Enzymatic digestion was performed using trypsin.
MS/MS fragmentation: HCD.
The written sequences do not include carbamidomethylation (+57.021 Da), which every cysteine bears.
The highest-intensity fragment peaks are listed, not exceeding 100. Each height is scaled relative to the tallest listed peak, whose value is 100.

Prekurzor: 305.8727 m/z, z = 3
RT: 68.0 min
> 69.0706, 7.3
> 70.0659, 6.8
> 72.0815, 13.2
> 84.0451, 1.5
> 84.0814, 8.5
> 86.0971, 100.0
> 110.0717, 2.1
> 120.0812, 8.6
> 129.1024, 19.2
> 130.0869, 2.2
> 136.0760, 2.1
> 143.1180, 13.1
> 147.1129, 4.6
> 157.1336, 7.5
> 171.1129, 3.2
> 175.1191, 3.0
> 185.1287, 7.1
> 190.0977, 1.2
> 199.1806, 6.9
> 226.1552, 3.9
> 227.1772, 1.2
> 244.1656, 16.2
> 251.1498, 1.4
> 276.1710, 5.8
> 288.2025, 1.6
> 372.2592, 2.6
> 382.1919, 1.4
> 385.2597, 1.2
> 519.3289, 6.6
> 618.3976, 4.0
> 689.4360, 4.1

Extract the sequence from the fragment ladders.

Neutral mass 914.596 Da (precursor m/z 305.8727, 3+).

y series, read from the C-terminus, beginning at water plus a proton (19.018):
y1 147.1129: +128.0951 = K
y2 244.1656: +97.0527 = P
y3 372.2592: +128.0936 = K
y4 519.3289: +147.0697 = F
y5 618.3976: +99.0687 = V
y6 689.4360: +71.0384 = A
Subtracting the last y ion from MH+: 226.17 = a mass that would fit L/I + L/I

That gives (226.17 Da)AVFKPK; these steps do not settle the rest.

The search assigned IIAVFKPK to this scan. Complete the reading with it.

226.17 = II (calculated 226.168)
Total: 914.595 Da calculated, 914.596 Da from the precursor.

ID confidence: 0.99
Ions assigned: y1 +K (147.1129) | y2 +P (244.1656) | y3 +K (372.2592) | y4 +F (519.3289) | y5 +V (618.3976) | y6 +A (689.4360) | b2 +II (227.1772) | y1-H2O (129.1024) | y1-NH3 (130.0869) | y2-H2O (226.1552) | a2 (199.1806) | internal-AV-CO (143.1180) | internal-IA-CO (157.1336) | internal-AV (171.1129) | internal-IA (185.1287) | internal-FK (276.1710) | imm(P) (70.0659) | imm(V) (72.0815) | imm(K-NH3) (84.0814) | imm(L/I) (86.0971) | imm(F) (120.0812)